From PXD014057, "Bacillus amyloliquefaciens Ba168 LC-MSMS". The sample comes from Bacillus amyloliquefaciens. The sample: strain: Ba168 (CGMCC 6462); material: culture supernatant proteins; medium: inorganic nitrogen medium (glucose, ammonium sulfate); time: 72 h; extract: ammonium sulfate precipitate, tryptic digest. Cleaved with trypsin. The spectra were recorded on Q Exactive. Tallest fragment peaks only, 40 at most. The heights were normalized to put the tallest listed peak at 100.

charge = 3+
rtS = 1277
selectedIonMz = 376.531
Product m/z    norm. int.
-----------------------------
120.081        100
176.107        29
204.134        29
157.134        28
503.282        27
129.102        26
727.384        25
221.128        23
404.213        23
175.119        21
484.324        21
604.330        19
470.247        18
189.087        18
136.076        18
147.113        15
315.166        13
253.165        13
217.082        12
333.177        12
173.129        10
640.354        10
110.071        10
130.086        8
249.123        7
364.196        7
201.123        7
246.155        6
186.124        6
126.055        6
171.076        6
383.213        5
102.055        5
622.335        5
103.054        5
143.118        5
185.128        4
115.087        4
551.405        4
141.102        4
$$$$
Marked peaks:
175.119,y1
246.155,y2
383.213,y3
470.247,y4
640.354,y6
727.384,y7
364.196,y7^2
185.128,b2
622.335,y6-18
157.134,a2
102.055,imm E
110.071,imm H
Suggested sequence: ALSESGLSHAR - 0.99
Modified residues: none
Elemental formula: C46H78N16O17
Calculated mass: 1126.5731 Da
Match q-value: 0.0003
Neutral mass: 1126.571 Da
Order not shown by the fragments: A1-L2, S3-E4, G6-L7